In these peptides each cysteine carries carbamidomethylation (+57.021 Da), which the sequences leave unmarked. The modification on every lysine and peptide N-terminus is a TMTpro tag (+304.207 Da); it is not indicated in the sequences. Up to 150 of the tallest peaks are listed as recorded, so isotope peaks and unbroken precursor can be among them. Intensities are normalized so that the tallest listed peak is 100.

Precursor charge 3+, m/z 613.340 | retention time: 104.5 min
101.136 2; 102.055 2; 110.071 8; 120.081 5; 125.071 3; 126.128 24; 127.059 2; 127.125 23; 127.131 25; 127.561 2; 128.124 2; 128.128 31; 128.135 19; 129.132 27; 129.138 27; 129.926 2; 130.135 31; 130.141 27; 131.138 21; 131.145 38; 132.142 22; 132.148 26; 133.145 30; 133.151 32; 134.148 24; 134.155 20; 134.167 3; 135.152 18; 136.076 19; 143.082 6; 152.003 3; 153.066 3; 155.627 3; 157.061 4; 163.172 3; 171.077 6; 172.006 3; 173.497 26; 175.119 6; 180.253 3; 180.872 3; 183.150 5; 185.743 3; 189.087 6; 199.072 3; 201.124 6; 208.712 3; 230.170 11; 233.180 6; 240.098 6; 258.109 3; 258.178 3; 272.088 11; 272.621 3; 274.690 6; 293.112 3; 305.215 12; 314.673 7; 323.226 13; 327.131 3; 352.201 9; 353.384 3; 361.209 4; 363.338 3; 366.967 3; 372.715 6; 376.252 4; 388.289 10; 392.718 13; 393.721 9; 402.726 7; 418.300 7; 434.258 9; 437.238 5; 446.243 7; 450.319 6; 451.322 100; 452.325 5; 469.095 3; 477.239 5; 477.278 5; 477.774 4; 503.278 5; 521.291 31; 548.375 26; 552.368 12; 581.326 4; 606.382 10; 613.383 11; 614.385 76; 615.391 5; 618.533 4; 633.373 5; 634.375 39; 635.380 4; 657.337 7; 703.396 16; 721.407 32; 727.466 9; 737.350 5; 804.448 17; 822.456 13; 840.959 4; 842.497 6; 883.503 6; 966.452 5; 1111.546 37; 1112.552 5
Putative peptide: ESLSTSSDLYK
ID confidence: high, 99%
Modified residues: only the fixed ones; Formula: C68[13C]14H134N14[15N]4O28; Explained intensity: 65%; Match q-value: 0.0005; Species: Mus musculus; Residues whose order the peaks leave open: L9-Y10
Marked peaks:
- imm. E, 102.06
- reporter, 126.13
- reporter, 127.13
- reporter, 127.13
- reporter, 128.12
- reporter, 128.13
- reporter, 128.14
- reporter, 129.13
- reporter, 129.14
- reporter, 130.14
- reporter, 130.14
- reporter, 131.14
- reporter, 131.15
- reporter, 132.14
- reporter, 132.15
- reporter, 133.15
- reporter, 133.15
- reporter, 134.15
- reporter, 134.16
- reporter, 135.15
- imm. Y, 136.08
- int. ST-H2O, 171.08
- int. ST, 189.09
- int. SL, 201.12
- tag ion, 305.22
- b1, 434.26
- y1, 451.32
- y1+i, 452.33
- b2-H2O, 503.28
- b2, 521.29
- a3, 606.38
- b3, 634.38
- b3+i, 635.38
- b4-H2O, 703.40
- b4, 721.41
- y3, 727.47
- b5-H2O, 804.45
- b5, 822.46
- y4, 842.50
- b8, 1111.55
- b8+i, 1112.55

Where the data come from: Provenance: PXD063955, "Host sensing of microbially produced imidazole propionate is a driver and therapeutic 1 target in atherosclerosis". Taxonomy: Mus musculus. enzyme=trypsin. MS2 spectra: HCD, acquired on Orbitrap Fusion.